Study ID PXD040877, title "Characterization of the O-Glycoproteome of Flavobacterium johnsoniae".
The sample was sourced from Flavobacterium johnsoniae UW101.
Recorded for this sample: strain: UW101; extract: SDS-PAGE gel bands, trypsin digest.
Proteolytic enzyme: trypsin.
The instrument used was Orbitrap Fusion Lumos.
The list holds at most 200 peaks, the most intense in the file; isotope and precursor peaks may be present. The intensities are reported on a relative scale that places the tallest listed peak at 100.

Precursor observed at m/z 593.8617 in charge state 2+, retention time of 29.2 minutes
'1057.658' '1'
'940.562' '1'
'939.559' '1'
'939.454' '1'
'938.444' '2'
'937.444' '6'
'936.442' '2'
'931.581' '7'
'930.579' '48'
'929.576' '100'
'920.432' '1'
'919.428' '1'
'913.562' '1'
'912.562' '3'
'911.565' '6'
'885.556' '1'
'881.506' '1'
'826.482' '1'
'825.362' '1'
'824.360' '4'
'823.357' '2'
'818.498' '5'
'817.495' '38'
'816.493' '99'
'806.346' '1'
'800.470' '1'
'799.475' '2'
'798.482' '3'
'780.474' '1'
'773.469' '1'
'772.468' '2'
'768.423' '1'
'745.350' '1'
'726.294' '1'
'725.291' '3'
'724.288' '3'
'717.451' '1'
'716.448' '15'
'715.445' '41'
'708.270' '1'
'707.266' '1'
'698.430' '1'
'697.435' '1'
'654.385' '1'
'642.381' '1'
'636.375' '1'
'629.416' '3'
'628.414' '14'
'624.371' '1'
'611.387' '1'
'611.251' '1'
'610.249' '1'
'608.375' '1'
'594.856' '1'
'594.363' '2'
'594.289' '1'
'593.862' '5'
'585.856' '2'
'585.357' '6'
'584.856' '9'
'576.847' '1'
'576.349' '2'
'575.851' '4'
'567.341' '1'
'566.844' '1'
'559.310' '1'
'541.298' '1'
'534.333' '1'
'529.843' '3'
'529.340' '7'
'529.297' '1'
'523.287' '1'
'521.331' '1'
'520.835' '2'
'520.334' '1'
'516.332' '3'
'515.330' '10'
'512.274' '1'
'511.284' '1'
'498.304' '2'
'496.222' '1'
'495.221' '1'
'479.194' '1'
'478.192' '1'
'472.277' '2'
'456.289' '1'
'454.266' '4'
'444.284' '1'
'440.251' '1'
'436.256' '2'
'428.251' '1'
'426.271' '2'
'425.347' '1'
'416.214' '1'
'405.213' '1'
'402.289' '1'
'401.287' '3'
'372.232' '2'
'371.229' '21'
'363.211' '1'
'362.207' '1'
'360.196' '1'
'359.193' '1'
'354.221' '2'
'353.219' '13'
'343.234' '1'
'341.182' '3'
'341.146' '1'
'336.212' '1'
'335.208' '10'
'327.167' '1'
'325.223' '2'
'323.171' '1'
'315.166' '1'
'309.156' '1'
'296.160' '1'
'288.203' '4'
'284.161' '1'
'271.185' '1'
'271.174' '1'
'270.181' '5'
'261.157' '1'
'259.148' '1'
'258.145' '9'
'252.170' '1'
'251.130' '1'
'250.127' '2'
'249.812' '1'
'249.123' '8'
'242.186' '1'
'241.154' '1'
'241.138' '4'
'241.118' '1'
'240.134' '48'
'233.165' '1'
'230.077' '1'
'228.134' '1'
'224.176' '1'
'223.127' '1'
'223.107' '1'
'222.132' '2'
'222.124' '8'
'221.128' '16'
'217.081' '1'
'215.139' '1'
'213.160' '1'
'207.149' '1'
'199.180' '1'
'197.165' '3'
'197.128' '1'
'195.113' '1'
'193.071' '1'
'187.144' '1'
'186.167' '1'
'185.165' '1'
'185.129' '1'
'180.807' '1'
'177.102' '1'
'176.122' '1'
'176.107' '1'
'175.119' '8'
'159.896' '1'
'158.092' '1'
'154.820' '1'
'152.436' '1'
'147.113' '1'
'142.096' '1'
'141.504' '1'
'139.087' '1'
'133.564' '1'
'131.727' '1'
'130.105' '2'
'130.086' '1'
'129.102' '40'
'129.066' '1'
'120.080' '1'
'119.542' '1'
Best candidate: EKLTSLNIIR, 0.99
Mods: none; Bonds covered: 9 of 9; Organism: Flavobacterium johnsoniae; Residues the ladder does not order: none
Fragment ions:
| m/z | ion |
|---|---|
| 175.12 | y1 |
| 288.20 | y2 |
| 401.29 | y3 |
| 515.33 | y4 |
| 628.41 | y5 |
| 715.45 | y6 |
| 816.49 | y7 |
| 929.58 | y8 |
| 529.34 | y9²⁺ |
| 258.15 | b2 |
| 371.23 | b3 |
| 472.28 | b4 |
| 559.31 | b5 |
| 158.09 | y1-NH3 |
| 271.17 | y2-NH3 |
| 498.30 | y4-NH3 |
| 611.39 | y5-NH3 |
| 697.44 | y6-H2O |
| 798.48 | y7-H2O |
| 799.48 | y7-NH3 |
| 911.57 | y8-H2O |
| 456.29 | y8-H2O²⁺ |
| 520.33 | y9-H2O²⁺ |
| 240.13 | b2-H2O |
| 241.12 | b2-NH3 |
| 353.22 | b3-H2O |
| 454.27 | b4-H2O |
| 541.30 | b5-H2O |
| 654.39 | b6-H2O |
| 768.42 | b7-H2O |
| 881.51 | b8-H2O |
| 343.23 | a3 |
| 444.28 | a4 |
| 584.86 | precursor-H2O²⁺ |
| 593.86 | precursor²⁺ |
| 187.14 | internal LT-CO |
| 197.13 | internal LT-H2O |
| 215.14 | internal LT |
| 228.13 | internal LN |
| 242.19 | internal KL |
| 315.17 | internal SLN |
| 416.21 | internal TSLN |
| 428.25 | internal SLNI |
| 176.12 | y1 13C |
| 241.14 | b2-H2O 13C |
| 259.15 | b2 13C |
| 354.22 | b3-H2O 13C |
| 372.23 | b3 13C |
| 402.29 | y3 13C |
| 516.33 | y4 13C |
| 520.84 | y9-H2O²⁺ 13C |
| 529.84 | y9²⁺ 13C |
| 585.36 | precursor-H2O²⁺ 13C |
| 585.86 | precursor-H2O²⁺ 13C2 |
| 594.36 | precursor²⁺ 13C |
| 629.42 | y5 13C |
| 716.45 | y6 13C |
| 717.45 | y6 13C2 |
| 817.50 | y7 13C |
| 818.50 | y7 13C2 |
| 912.56 | y8-H2O 13C |
| 913.56 | y8-H2O 13C2 |
| 930.58 | y8 13C |
| 931.58 | y8 13C2 |